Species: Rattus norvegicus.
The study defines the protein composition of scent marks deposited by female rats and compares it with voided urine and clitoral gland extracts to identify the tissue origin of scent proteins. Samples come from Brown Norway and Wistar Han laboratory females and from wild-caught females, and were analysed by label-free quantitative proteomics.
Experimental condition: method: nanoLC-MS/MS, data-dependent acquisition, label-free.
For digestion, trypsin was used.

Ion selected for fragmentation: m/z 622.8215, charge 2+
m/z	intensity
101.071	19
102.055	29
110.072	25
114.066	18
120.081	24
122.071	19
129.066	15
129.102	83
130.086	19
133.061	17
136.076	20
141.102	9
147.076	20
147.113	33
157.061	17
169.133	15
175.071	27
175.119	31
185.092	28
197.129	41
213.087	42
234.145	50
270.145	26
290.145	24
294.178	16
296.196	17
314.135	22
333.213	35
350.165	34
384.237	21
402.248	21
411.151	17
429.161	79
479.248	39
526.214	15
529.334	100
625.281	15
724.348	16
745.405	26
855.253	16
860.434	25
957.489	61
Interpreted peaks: 529.33 -> y5 | 129.10 -> y1-H2O | 429.16 -> internal PDTD | 957.49 -> y9 | 234.15 -> y2 | 479.25 -> y9++ | 333.21 -> y3 | 147.11 -> y1 | 175.07 -> b2 | 745.41 -> y7 | 270.15 -> b3-H2O | 860.43 -> y8 | 314.14 -> internal PDT | 147.08 -> a2 | 130.09 -> y1-NH3 | 157.06 -> b2-H2O | 296.20 -> internal PVV | 625.28 -> internal PDTDPV | 526.21 -> internal PDTDP
Match: SSLPDTDPVVSK - almost certain, 99%
Modifications: none | Elemental formula: C53H89N13O21 | Calculated monoisotopic mass: 1243.6296 Da | Mass error: -0.9 ppm | Intensity explained: 58% | Bond coverage: 8 of 11 | Measured neutral mass: 1243.628 Da | Cleavage: one end was not made by the enzyme | Order taken from the database: T6-D7, P8-V9